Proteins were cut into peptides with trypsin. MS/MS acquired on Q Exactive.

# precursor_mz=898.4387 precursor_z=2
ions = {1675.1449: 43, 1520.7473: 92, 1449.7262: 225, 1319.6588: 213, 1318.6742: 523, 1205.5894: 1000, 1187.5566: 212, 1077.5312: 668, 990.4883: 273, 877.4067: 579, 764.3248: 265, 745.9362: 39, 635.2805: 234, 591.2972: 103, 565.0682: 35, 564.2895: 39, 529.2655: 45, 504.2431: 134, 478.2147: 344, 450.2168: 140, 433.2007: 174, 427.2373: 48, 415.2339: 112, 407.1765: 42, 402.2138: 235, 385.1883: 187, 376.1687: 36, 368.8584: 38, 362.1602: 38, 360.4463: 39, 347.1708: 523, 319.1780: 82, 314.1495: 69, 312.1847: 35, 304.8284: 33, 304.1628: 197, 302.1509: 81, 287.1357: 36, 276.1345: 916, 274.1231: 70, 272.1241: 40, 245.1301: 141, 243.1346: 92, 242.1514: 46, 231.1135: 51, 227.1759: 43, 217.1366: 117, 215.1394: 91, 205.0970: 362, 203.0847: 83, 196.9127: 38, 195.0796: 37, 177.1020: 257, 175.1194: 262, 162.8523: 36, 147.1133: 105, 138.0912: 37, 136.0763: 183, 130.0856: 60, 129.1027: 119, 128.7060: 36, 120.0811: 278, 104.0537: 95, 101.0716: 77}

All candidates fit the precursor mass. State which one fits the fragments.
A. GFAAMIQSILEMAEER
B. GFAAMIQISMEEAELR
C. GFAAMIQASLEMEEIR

Select A (GFAAMIQSILEMAEER).

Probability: 99%
Peak labels: y10 = 1205.5894; b3 = 276.1345; y9 = 1077.5312; y7 = 877.4067; b4 = 347.1708; y11 = 1318.6742; b2 = 205.0970; b5 = 478.2147; F immonium = 120.0811; y8 = 990.4883; y6 = 764.3248; y1 = 175.1194; a2 = 177.1020; y5 = 635.2805; y12 = 1449.7262; y10-18 = 1187.5566; y2 = 304.1628; y3 = 433.2007; MI internal = 245.1301; a5 = 450.2168; y4 = 504.2431; MI-28 internal = 217.1366; b6 = 591.2972; M immonium = 104.0537; y13 = 1520.7473; LE internal = 243.1346; LE-28 internal = 215.1394; AM internal = 203.0847; a4 = 319.1780; Q immonium = 101.0716; AAM internal = 274.1231; IQ internal = 242.1514; IL internal = 227.1759; y2-17 = 287.1357